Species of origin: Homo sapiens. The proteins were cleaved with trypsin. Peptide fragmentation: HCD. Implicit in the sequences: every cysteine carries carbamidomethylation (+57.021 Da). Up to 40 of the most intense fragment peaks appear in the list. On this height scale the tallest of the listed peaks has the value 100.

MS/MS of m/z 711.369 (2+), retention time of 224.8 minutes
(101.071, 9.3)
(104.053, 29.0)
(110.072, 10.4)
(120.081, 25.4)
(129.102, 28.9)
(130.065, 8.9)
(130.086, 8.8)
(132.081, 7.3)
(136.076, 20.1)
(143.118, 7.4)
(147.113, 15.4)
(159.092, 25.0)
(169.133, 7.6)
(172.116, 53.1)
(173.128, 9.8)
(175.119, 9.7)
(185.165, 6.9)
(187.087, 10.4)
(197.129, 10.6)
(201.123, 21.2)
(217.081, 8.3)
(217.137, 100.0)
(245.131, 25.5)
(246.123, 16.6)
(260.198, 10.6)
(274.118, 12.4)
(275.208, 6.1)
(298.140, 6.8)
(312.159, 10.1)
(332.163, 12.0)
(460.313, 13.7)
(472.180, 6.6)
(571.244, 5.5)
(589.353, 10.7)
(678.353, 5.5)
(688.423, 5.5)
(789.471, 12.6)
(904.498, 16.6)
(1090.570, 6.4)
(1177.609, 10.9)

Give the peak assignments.
| m/z | ion |
|---|---|
| 147.113 | y1 |
| 260.198 | y2 |
| 460.313 | y4 |
| 589.353 | y5 |
| 688.423 | y6 |
| 789.471 | y7 |
| 904.498 | y8 |
| 1090.570 | y9 |
| 1177.609 | y10 |
| 245.131 | b2 |
| 332.163 | b3 |
| 129.102 | y1-18 |
| 130.086 | y1-17 |
| 217.137 | a2 |
| 173.128 | internal LS-28 |
| 201.123 | internal LS |
| 217.081 | internal DT |
| 246.123 | internal SW-28 |
| 274.118 | internal SW |
| 104.053 | imm(M) |
| 159.092 | imm(W) |

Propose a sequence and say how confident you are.
MLSWDTVESLIK
ID confidence: almost certain, 99%

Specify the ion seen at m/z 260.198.
You are looking at y2 at m/z 260.198, which corresponds to the last 2 residues (IK), charge 1+.

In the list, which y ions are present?
y1, y2, y4, y5, y6, y7, y8, y9 and y10.

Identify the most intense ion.
Ion a2 is the peak at m/z 217.137: the first 2 residues (ML), charge 1+, minus CO.

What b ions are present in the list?
b2 and b3.